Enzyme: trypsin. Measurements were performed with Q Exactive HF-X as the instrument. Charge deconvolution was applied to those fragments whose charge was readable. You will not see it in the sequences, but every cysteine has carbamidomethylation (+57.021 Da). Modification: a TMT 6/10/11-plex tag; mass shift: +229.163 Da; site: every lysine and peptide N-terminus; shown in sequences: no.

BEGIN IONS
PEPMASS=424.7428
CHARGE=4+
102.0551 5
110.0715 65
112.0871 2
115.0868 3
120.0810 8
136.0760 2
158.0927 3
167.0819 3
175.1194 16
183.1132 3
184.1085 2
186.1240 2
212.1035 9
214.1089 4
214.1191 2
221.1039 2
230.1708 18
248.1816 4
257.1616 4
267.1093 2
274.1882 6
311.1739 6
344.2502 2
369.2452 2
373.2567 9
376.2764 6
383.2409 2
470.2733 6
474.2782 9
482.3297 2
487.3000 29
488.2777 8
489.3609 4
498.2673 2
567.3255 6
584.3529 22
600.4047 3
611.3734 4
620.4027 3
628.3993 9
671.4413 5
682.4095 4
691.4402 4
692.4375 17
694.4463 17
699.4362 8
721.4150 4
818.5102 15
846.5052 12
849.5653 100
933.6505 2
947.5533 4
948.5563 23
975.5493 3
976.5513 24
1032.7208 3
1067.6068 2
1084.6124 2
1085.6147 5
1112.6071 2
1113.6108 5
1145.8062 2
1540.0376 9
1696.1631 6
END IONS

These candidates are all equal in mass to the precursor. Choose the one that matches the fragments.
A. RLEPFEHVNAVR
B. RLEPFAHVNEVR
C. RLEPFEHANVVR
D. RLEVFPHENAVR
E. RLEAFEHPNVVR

E

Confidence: 99%
Peak identities: 102.0551 = immonium E; 110.0715 = immonium H; 112.0871 = immonium R-NH3; 120.0810 = immonium F; 158.0927 = y1-NH3; 175.1194 = y1; 184.1085 = internal-PN-CO; 186.1240 = internal-NV-CO; 212.1035 = internal-PN; 214.1191 = internal-NV; 230.1708 = tag ion; 257.1616 = y2-NH3; 267.1093 = internal-EH; 274.1882 = y2; 311.1739 = internal-PNV; 373.2567 = y3; 470.2733 = y4-NH3; 482.3297 = b2-NH3; 487.3000 = y4; 488.2777 = b6 2+; 567.3255 = y5-NH3; 584.3529 = y5; 600.4047 = a3; 611.3734 = b3-NH3; 628.3993 = b3; 671.4413 = a4; 682.4095 = b4-NH3; 699.4362 = b4; 721.4150 = y6; 818.5102 = a5; 846.5052 = b5; 947.5533 = a6; 975.5493 = b6; 1084.6124 = a7; 1112.6071 = b7